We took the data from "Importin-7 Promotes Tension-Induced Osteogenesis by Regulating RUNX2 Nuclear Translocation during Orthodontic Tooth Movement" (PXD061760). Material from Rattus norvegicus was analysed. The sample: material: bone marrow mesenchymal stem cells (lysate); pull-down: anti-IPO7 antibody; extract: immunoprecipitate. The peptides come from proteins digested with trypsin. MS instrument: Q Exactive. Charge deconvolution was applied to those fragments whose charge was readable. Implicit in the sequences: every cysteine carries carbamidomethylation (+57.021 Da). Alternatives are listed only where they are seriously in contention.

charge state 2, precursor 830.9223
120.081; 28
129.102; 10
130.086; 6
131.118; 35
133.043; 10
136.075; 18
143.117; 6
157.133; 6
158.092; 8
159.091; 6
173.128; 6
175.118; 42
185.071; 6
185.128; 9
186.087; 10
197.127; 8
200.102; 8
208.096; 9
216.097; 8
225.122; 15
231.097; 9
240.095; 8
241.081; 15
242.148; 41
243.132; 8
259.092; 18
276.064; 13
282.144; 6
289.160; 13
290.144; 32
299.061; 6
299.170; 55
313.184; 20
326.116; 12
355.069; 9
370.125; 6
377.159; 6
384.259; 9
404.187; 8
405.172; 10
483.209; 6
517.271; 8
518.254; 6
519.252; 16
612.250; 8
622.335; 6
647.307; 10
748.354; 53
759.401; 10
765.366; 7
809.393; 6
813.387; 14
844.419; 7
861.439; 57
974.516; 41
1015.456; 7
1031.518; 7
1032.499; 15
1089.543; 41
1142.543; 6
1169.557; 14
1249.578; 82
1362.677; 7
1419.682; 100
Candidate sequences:
1. LQGLCDLLTQTENR (near certain)
Calculated monoisotopic mass: 1659.8250 Da
Mass error: +3.0 ppm
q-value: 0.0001
Protein match: Dystonin (Dst, A0A8I5ZQD4)
Location: 3737-3750
Organism: Rattus norvegicus
Observed mass: 1659.830 Da
Residues whose order the peaks leave open: L1-Q2, T11-E12
Explained peaks:
133.043,Imm-C(cam)
158.092,y(1)-NH3+
175.118,y(1)+
186.087,internal QG
225.122,b(2)-NH3+
231.097,internal TE
242.148,b(2)+
276.064,internal CD
282.144,b(3)-NH3+
289.160,y(2)+
299.170,b(3)+
519.252,y(4)+
647.307,y(5)+
748.354,y(6)+
765.366,y(13)-H2O++
844.419,y(7)-NH3+
861.439,y(7)+
974.516,y(8)+
1089.543,y(9)+
1249.578,y(10)+
1419.682,y(12)+